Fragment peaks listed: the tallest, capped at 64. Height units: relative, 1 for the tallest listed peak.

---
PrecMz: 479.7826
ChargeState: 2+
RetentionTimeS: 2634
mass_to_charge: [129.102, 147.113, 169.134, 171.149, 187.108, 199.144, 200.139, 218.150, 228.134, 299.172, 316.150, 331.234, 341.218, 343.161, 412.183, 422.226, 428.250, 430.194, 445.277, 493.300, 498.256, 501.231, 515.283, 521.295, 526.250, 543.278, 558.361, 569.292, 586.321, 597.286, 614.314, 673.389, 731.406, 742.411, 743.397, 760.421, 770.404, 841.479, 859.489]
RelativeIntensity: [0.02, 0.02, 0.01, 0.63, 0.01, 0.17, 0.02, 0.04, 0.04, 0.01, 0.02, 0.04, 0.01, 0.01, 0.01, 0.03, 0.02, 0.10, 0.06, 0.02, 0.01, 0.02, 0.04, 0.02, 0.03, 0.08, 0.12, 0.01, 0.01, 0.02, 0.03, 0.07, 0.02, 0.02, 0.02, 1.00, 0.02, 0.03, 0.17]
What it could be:
1) VVSDINLAK: high
Monoisotopic mass: 957.5495 Da
Mass error: +1.2 ppm
Explained intensity: 87%
Backbone bonds with an ion: 8 of 8
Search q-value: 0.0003
Precursor neutral mass: 957.551 Da
Labelled peaks:
y7	760.42
a2	171.15
b2	199.14
y8	859.49
y5	558.36
int. SDIN	430.19
y6	673.39
y4	445.28
y3	331.23
int. IN	228.13
y2	218.15
y8-H2O	841.48
y2-H2O	200.14
int. SDI	316.15
y7-NH3	743.40
y4-NH3	428.25
y7-H2O	742.41
y1	147.11
y1-H2O	129.10
int. DIN	343.16
int. INL	341.22
int. VS	187.11
int. NLA	299.17

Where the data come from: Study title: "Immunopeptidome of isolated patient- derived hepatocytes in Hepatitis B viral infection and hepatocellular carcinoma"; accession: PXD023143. The biological source of the sample is Homo sapiens. Sample details: extract: HLA-I bound peptides (immunoprecipitation). Protease digestion: not performed. Tandem mass spectra were obtained on Orbitrap Fusion Lumos by means of HCD fragmentation.